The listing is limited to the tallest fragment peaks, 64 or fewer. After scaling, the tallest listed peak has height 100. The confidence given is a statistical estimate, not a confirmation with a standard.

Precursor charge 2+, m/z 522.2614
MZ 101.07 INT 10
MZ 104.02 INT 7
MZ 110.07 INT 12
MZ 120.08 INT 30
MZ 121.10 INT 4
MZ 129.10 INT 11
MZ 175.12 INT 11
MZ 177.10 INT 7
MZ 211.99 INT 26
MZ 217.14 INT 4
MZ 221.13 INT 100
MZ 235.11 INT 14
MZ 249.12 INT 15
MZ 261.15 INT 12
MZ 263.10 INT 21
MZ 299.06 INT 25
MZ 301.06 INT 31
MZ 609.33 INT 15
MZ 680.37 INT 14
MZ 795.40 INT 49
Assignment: TFDAASYLR
Confidence: secure
Also possible: -
Modifications: none; Elemental formula: C47H70N12O15; Calculated monoisotopic mass: 1042.5084 Da; Precursor mass error: -0.1 ppm; Matched intensity: 64%; Bond coverage: 4 of 8; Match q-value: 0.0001; From protein: Cyclic-di-AMP phosphodiesterase GdpP (gdpP, P37484); Taxon: Bacillus subtilis; Observed mass: 1042.508 Da
Explained peaks: 175.12 y1, 609.33 y5, 680.37 y6, 795.40 y7, 249.12 b2, 221.13 a2, 235.11 FD-CO internal, 263.10 FD internal, 120.08 imm. F

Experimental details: In terms of species, the sample is from Bacillus subtilis subsp. subtilis str. 168. Recorded for this sample: strain: 168. The proteins underwent trypsin digestion. The measurements were made on Q Exactive.